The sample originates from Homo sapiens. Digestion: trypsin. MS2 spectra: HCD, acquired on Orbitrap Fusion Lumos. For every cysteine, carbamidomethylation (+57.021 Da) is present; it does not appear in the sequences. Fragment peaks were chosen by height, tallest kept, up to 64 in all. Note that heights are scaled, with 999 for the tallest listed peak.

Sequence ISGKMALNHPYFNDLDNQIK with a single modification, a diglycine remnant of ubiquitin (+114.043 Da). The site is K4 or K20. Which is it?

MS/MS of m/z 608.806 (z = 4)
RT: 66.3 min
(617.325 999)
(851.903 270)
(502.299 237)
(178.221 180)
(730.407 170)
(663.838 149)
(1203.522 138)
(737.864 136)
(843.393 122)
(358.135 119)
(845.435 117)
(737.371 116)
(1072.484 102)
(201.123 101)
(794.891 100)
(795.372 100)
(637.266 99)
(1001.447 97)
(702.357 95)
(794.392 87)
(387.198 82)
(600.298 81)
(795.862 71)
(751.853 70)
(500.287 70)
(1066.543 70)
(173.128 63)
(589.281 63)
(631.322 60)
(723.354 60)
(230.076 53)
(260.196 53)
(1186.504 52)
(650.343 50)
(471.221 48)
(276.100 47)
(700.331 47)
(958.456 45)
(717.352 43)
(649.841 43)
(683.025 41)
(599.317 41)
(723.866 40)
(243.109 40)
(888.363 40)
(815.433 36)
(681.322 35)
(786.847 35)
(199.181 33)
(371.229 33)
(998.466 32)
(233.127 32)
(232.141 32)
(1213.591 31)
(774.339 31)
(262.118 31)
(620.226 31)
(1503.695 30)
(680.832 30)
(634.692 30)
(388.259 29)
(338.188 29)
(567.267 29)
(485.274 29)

The modification lies on K4, hence ISGK(+114.04)MALNHPYFNDLDNQIK. The modification must be on K4, not on K20, to fit y5 at 617.325, y6 at 730.407 and b14++ at 851.903.

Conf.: 0.99
Annotation: 173.128 a2; 201.123 b2; 230.076 internal-ND; 243.109 internal-NQ; 260.196 y2; 262.118 internal-FN; 358.135 internal-DNQ; 371.229 y3-NH3; 387.198 internal-SGK(+114.04); 388.259 y3; 471.221 internal-LDNQ; 485.274 y4-NH3; 500.287 b4; 502.299 y4; 599.317 y5-H2O; 600.298 y5-NH3; 617.325 y5; 631.322 b5; 663.838 b11++; 702.357 b6; 730.407 y6; 737.371 b12++; 794.392 b13++; 794.891 b13++ M+1; 815.433 b7; 843.393 b14-NH3++; 845.435 y7; 851.903 b14++; 958.456 y16-NH3++; 1066.543 b9; 1503.695 y12